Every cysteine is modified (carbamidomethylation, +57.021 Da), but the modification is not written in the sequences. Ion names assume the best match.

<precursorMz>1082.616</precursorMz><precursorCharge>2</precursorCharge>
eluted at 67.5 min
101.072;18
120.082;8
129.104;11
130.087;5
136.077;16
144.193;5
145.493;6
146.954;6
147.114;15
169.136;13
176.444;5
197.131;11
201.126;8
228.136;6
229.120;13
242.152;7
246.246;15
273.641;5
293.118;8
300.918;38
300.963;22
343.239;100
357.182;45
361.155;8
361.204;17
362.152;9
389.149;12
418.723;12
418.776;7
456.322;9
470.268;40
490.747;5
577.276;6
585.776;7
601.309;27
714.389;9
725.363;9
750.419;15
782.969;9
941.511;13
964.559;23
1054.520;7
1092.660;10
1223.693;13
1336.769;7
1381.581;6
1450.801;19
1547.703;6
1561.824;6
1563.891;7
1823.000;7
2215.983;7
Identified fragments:
  101.072 immonium Q
  120.082 immonium F
  129.104 y1-H2O
  130.087 y1-NH3
  136.077 immonium Y
  147.114 y1
  169.136 internal PV-CO
  197.131 internal PV
  201.126 a2
  228.136 internal IN
  229.120 b2
  242.152 internal LQ
  343.239 y3
  357.182 b3
  456.322 y4
  470.268 b4
  601.309 b5
  714.389 b6
  941.511 b8
  964.559 y8
  1092.660 y9
  1223.693 y10
  1336.769 y11
  1450.801 y12
  1561.824 b13
  1563.891 y13
Peptide matches:
  DLQLMINLMKPTYFIPVK	0.99
Mods: none
Elemental formula: C102H166N22O25S2
Calculated monoisotopic mass: 2163.1836 Da
Explained intensity: 64%
Cleavages seen: 13 of 17
Source protein: Ribonuclease J (rnj, A0A4R9CHE4)
Order not fixed by the main ion series: D1-L2, P11-Y13, P16-V17

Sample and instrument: Recorded for this sample: material: bacterial cells; medium: meat simulation medium; time: exponential growth phase. Proteins were cut into peptides with trypsin. Instrument = Q Exactive HF-X; fragmentation = HCD.